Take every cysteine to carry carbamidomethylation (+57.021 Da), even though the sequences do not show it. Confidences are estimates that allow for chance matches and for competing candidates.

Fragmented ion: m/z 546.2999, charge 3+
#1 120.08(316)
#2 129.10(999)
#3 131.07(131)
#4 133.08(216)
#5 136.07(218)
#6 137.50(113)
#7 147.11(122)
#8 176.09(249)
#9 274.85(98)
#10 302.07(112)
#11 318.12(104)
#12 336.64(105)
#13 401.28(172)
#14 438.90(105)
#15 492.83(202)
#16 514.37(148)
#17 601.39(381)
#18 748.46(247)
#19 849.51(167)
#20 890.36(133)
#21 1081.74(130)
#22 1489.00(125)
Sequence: KSEEGEKTFSILLR
Conf.: 0.90
Could also be: nothing close
PTMs: none | Formula: C72H121N19O24 | Calculated monoisotopic mass: 1635.8832 Da | Error: -3.2 ppm | Bond coverage: 5 of 13 | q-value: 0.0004 | Residues the ladder does not order: K1-K7, L12-R14
Marked peaks:
mz,ion
120.08,imm F
401.28,y3
514.37,y4
601.39,y5
748.46,y6
849.51,y7

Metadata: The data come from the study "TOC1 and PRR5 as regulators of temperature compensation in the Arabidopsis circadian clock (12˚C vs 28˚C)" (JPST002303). Sample species: Arabidopsis thaliana. Proteins were digested with trypsin. Acquisition details: instrument Orbitrap Exploris 480, fragmentation HCD.